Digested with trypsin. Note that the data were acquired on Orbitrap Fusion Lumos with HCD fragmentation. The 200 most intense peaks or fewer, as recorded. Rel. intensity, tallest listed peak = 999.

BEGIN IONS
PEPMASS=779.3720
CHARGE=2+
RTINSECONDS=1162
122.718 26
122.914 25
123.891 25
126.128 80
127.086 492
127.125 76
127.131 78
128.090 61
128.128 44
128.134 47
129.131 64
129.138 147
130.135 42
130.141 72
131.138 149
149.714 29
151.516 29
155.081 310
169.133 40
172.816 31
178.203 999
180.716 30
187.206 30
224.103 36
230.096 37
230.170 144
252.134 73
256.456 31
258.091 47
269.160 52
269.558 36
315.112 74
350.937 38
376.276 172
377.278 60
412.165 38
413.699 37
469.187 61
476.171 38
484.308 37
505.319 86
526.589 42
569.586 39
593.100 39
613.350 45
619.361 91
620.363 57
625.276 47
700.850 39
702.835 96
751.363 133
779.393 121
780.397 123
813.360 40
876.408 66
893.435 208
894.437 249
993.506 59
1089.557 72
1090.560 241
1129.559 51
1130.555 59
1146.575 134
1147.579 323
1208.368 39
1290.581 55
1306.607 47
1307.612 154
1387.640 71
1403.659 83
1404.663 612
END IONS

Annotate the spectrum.
126.13 reporter ion; 127.13 reporter ion; 127.13 reporter ion; 128.13 reporter ion; 128.13 reporter ion; 129.13 reporter ion; 129.14 reporter ion; 130.14 reporter ion; 130.14 reporter ion; 131.14 reporter ion; 155.08 b2; 230.17 tag ion; 252.13 b3; 315.11 int. PC(+57.02)G; 376.28 y1; 377.28 y1 isotope; 412.17 b4; 469.19 b5; 505.32 y2; 619.36 y3; 620.36 y3 isotope; 625.28 int. PC(+57.02)GPVN; 876.41 y5-NH3; 893.44 y5; 1089.56 y7; 1129.56 y8-NH3; 1130.56 y8-NH3 isotope; 1146.58 y8; 1306.61 y9; 1403.66 y10

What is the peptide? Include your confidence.
GPPC(+57.02)GPVNC(+57.02)NEK(+229.16)
Assignment confidence: 99%